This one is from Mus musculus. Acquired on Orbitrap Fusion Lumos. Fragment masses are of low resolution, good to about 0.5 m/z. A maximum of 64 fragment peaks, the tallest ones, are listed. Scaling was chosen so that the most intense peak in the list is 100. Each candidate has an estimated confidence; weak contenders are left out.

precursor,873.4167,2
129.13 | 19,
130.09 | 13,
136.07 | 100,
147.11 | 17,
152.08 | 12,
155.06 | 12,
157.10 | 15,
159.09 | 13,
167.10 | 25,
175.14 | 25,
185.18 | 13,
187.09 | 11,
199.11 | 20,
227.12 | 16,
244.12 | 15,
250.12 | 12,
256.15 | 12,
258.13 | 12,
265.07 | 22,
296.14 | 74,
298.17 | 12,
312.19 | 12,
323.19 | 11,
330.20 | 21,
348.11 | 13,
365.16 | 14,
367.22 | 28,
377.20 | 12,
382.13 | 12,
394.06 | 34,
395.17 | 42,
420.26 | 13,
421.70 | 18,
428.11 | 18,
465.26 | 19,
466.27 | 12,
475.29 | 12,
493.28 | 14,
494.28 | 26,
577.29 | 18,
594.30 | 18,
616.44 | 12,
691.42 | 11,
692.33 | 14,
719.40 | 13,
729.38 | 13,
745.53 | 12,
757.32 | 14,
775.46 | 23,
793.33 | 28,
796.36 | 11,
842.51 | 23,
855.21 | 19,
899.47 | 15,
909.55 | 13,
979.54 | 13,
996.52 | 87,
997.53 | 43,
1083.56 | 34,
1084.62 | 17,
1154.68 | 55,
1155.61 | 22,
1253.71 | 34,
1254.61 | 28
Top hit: S[Phospho]PEVVASPGPPAPASFR (0.99)
Chemical formula: C75H117N20O26P
Calculated monoisotopic mass: 1744.8186 Da
Cleavages seen: 11 of 16
Observed mass: 1744.819 Da
Annotation:
129.13 | 19 (n/a),
130.09 | 13 (n/a),
136.07 | 100 (n/a),
147.11 | 17 (n/a),
152.08 | 12 (n/a),
155.06 | 12 (n/a),
157.10 | 15 (y1-H2O),
159.09 | 13 (n/a),
167.10 | 25 (b2-H3PO4),
175.14 | 25 (y1),
185.18 | 13 (n/a),
187.09 | 11 (n/a),
199.11 | 20 (n/a),
227.12 | 16 (n/a),
244.12 | 15 (n/a),
250.12 | 12 (n/a),
256.15 | 12 (n/a),
258.13 | 12 (n/a),
265.07 | 22 (b2),
296.14 | 74 (b3-H3PO4),
298.17 | 12 (n/a),
312.19 | 12 (n/a),
323.19 | 11 (n/a),
330.20 | 21 (n/a),
348.11 | 13 (n/a),
365.16 | 14 (n/a),
367.22 | 28 (n/a),
377.20 | 12 (n/a),
382.13 | 12 (n/a),
394.06 | 34 (b3),
395.17 | 42 (b4-H3PO4),
420.26 | 13 (n/a),
421.70 | 18 (y8²⁺),
428.11 | 18 (n/a),
465.26 | 19 (a4),
466.27 | 12 (n/a),
475.29 | 12 (n/a),
493.28 | 14 (b4),
494.28 | 26 (b5-H3PO4),
577.29 | 18 (y5),
594.30 | 18 (n/a),
616.44 | 12 (n/a),
691.42 | 11 (n/a),
692.33 | 14 (n/a),
719.40 | 13 (n/a),
729.38 | 13 (n/a),
745.53 | 12 (y7),
757.32 | 14 (n/a),
775.46 | 23 (n/a),
793.33 | 28 (n/a),
796.36 | 11 (n/a),
842.51 | 23 (y8),
855.21 | 19 (n/a),
899.47 | 15 (y9),
909.55 | 13 (n/a),
979.54 | 13 (y10-NH3),
996.52 | 87 (y10),
997.53 | 43 (y10+i),
1083.56 | 34 (y11),
1084.62 | 17 (y11+i),
1154.68 | 55 (y12),
1155.61 | 22 (y12+i),
1253.71 | 34 (y13),
1254.61 | 28 (y13+i)